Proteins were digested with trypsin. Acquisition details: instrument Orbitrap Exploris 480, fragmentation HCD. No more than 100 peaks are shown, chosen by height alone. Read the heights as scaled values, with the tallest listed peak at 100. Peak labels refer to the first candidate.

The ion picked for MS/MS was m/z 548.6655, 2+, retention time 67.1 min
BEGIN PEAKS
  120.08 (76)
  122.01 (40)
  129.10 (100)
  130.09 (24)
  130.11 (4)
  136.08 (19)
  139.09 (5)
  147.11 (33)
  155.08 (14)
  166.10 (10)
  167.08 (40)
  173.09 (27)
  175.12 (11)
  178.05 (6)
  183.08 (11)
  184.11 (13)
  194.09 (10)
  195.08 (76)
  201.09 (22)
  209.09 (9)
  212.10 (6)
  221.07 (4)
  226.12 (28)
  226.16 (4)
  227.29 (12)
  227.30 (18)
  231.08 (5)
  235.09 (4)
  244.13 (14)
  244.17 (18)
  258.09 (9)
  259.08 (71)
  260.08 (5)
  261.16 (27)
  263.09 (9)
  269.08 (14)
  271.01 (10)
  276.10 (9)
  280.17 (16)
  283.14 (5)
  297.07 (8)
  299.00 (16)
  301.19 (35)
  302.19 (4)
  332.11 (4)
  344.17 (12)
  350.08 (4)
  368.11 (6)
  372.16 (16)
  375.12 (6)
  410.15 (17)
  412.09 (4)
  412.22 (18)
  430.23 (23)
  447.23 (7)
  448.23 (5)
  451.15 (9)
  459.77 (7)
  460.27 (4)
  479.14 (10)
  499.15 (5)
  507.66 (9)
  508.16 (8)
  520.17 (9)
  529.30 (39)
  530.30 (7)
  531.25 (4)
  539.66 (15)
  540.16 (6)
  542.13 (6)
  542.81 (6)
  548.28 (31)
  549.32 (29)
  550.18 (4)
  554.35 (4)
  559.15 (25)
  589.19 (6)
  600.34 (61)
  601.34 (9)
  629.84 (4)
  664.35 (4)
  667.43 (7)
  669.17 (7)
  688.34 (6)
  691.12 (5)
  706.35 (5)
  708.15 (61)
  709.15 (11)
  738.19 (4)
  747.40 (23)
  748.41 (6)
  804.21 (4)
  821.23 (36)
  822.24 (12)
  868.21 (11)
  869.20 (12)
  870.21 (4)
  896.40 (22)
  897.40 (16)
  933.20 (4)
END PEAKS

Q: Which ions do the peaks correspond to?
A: 147.11: y1 +K, 261.16: y2 +N, 410.15: y3 +C(mmts), 559.15: y4 +C(mmts), 708.15: y5 +C(mmts), 821.23: y6 +I, 276.10: b2 +QM(ox), 129.10: y1-H2O, 130.09: y1-NH3, 244.13: y2-NH3, 542.13: y4-NH3, 691.12: y5-NH3, 804.21: y6-NH3, 212.10: b2-CH4SO, 258.09: b2-H2O, 259.08: b2-NH3, 372.16: b3-NH3, 520.17: b4-H2O, 669.17: b5-H2O, 933.20: b7-NH3, 539.66: precursor-H2O(2+), 412.09: internal IC(mmts)C(mmts), 130.11: y1-H2O 13C, 260.08: b2-NH3 13C, 540.16: precursor-H2O(2+) 13C, 709.15: y5 13C, 822.24: y6 13C

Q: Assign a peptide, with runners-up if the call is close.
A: QM(ox)IC(mmts)C(mmts)C(mmts)NK (99%)

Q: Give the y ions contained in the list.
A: y1, y2, y3, y4, y5 and y6.